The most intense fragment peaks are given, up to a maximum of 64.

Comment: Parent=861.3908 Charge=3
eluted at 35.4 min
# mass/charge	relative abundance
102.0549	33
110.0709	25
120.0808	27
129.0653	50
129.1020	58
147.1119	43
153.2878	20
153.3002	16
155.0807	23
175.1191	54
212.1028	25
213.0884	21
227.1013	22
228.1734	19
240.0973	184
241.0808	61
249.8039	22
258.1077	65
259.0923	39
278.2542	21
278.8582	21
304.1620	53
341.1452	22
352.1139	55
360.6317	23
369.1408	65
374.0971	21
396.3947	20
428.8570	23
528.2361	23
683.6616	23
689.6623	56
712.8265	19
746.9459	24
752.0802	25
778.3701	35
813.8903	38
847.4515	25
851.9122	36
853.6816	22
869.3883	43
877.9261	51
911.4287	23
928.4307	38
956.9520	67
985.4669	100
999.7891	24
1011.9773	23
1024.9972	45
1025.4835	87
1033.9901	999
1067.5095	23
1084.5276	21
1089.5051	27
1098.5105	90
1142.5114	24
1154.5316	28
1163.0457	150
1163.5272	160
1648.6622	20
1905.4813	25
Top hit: EQEEPGGTQALRSC[+57.0215]GIYC[+57.0215]LEER (99%)
Modifications: carbamidomethylation on C14 and carbamidomethylation on C18; Molecular formula: C105H168N32O40S2; Theoretical neutral mass: 2581.1537 Da; Backbone bonds with an ion: 12 of 21; Measured neutral mass: 2581.151 Da
Identified fragments: a1 (102.0549), int(PG) (155.0807), y1 (175.1191), int(PGG) (212.1028), int(EP) (227.1013), b2-H2O (240.0973), b2-NH3 (241.0808), b2 (258.1077), int(EE) (259.0923), y2 (304.1620), int(EPGG) (341.1452), b3-H2O (369.1408), y11-H2O(2+) (712.8265), y12(2+) (778.3701), y13(2+) (813.8903), y6 (869.3883), y14(2+) (877.9261), y15(2+) (928.4307), y16(2+) (956.9520), y17(2+) (985.4669), y18-H2O(2+) (1024.9972), y18-NH3(2+) (1025.4835), y18(2+) (1033.9901), y19-H2O(2+) (1089.5051), y19(2+) (1098.5105), y20-NH3(2+) (1154.5316), y20(2+) (1163.0457)

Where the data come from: Recorded for this sample: run type: standard. Fragmentation was done with HCD. These are synthetic peptides, not a digest.